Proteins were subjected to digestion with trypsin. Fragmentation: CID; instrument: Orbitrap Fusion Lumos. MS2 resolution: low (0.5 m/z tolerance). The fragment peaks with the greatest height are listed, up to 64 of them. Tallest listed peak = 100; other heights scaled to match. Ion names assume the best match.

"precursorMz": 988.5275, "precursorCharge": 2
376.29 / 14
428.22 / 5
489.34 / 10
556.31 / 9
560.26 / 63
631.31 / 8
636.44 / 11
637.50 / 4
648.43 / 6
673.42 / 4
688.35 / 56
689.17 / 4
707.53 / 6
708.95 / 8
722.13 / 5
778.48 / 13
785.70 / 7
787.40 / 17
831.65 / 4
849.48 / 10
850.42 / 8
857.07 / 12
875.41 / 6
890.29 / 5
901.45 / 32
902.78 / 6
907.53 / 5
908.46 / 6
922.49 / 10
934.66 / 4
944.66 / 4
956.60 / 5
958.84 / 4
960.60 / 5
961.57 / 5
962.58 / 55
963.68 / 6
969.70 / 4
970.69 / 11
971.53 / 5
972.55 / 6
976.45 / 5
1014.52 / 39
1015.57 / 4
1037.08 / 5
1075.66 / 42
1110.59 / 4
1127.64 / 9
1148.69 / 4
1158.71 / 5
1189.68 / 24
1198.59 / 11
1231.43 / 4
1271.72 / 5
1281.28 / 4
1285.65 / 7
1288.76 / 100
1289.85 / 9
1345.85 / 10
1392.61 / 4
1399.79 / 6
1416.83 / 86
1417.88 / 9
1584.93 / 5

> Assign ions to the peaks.
560.26 = y6, 631.31 = y7, 648.43 = b4-NH3, 688.35 = y8, 689.17 = y8 isotope, 778.48 = b5, 787.40 = y9, 849.48 = b6, 901.45 = y10, 934.66 = a7, 944.66 = b7-H2O, 962.58 = b7, 963.68 = b7 isotope, 1014.52 = y11, 1015.57 = y11 isotope, 1075.66 = b8, 1110.59 = y12-NH3, 1127.64 = y12, 1189.68 = b9, 1198.59 = y13, 1271.72 = b10-NH3, 1288.76 = b10, 1289.85 = b10 isotope, 1345.85 = b11, 1399.79 = b12-NH3, 1416.83 = b12, 1417.88 = b12 isotope, 1584.93 = b14

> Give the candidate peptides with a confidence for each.
* (+229.16)-SNFSLAILNVGAPAAGMN (confident, 99%)

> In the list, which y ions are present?
y6, y7, y8, y9, y10, y11, y12 and y13.

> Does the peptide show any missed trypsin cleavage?
None were missed.

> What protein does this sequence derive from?
ATP-dependent 6-phosphofructokinase, liver type (PFKL, P17858), residues 398 to 415.